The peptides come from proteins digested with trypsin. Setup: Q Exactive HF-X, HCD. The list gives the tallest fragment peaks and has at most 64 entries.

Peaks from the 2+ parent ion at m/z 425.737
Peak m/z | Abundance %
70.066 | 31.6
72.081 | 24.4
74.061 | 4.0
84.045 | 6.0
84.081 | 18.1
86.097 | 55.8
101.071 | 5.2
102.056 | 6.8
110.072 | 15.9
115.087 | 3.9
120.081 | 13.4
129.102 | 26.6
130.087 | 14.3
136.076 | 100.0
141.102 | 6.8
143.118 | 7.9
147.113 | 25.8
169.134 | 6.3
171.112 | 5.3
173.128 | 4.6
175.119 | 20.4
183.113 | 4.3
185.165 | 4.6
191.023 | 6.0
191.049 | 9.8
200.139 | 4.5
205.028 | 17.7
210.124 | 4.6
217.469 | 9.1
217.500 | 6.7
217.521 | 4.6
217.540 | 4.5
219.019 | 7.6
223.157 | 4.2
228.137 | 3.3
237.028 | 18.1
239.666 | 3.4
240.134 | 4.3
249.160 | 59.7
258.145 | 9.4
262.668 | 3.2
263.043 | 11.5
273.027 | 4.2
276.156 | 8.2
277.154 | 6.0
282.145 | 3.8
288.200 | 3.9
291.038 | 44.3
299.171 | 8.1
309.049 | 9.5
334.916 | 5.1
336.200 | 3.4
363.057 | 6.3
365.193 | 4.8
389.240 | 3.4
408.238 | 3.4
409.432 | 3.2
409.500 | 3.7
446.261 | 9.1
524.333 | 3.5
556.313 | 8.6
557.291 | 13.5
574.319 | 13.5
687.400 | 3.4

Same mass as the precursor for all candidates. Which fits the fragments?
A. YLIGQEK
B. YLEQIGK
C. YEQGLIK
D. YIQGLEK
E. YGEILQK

YIQGLEK, labeled D.

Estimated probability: 99%
Matched peaks:
- imm(Y), 136.076
- a2, 249.160
- imm(L/I), 86.097
- y1-H2O, 129.102
- y1, 147.113
- imm(K-NH3), 84.081
- y1-NH3, 130.087
- y5-NH3, 557.291
- y5, 574.319
- y2-H2O, 258.145
- y4, 446.261
- y5-H2O, 556.313
- y2, 276.156
- internal IQG, 299.171
- internal GL-CO, 143.118
- imm(E), 102.056
- b2, 277.154
- imm(E-H2O), 84.045
- internal GL, 171.112
- imm(Q), 101.071
- y3, 389.240
- y6, 687.400